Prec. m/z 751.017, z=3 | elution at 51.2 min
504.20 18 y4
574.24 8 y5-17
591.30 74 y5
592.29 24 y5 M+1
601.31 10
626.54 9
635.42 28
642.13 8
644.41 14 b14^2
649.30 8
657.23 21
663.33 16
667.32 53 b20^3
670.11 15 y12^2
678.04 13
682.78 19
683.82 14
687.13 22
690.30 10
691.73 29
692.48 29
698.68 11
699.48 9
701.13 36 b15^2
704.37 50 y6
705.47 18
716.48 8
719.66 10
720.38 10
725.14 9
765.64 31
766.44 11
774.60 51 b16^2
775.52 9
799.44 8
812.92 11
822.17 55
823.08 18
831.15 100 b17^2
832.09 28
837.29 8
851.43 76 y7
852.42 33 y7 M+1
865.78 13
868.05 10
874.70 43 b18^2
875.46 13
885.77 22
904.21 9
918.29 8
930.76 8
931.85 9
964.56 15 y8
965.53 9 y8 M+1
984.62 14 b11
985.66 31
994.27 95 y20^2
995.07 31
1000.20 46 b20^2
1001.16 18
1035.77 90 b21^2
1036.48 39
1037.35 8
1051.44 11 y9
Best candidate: YTPSGHAGAAASESLFISNHAY (very high, 99%)
Modified residues: none
Formula: C100H143N27O33
Calculated monoisotopic mass: 2250.0342 Da
Matched intensity: 55%
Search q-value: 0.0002
Measured neutral mass: 2250.029 Da

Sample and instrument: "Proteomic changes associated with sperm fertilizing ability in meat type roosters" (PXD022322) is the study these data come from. The sample originates from Gallus gallus. Experimental condition: material: spermatozoa. The peptides come from proteins digested with trypsin. Instrument | LTQ Orbitrap Velos. MS2 resolution: low (0.5 m/z tolerance).